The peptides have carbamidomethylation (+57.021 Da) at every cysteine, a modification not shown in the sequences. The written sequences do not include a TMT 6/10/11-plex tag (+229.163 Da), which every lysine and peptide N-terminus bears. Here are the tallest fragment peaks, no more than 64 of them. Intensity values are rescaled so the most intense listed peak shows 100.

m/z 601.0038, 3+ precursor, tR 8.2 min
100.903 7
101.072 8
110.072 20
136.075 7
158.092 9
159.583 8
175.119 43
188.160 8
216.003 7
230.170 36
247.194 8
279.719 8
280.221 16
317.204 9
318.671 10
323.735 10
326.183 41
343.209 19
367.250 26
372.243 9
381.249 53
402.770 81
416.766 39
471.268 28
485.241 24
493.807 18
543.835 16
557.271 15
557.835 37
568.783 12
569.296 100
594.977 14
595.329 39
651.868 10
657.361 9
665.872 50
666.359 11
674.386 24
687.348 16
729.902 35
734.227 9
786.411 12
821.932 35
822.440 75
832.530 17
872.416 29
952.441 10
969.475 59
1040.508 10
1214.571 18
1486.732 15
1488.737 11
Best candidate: KSSAPGQSEQPAR
Est. probability: 0.99
Other candidates: none found
Mods: only the fixed ones | Formula: C70[13C]8H131N21[15N]2O25 | Monoisotopic mass: 1799.9896 Da | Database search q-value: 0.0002 | Protein: WIZ zinc finger (WIZ, A0A8V0XKD4) | Location: 1179-1191 | Observed mass: 1799.990 Da
Peak labels:
- y9, 969.48
- b3++, 381.25
- b9++, 665.87
- y1, 175.12
- y3-NH3, 326.18
- precursor-NH3+++, 595.33
- b4++, 416.77
- b7++, 557.84
- whole tag, 230.17
- b10++, 729.90
- y8, 872.42
- y4, 471.27
- y9++, 485.24
- y3, 343.21
- b6++, 493.81
- y12, 1214.57
- b4, 832.53
- y6, 687.35
- y9-NH3, 952.44
- y10, 1040.51
- b3-H2O++, 372.24
- b9-NH3++, 657.36
- y1-NH3, 158.09
- immonium Q, 101.07

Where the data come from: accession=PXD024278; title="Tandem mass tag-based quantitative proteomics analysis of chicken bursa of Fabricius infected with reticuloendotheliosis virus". Organism(s): Gallus gallus. Conditions of this sample: strain: specific-pathogen-free chicken; material: bursa of Fabricius; fraction: 5. The enzyme used for digestion was trypsin. Fragmentation: HCD; instrument: Q Exactive Plus.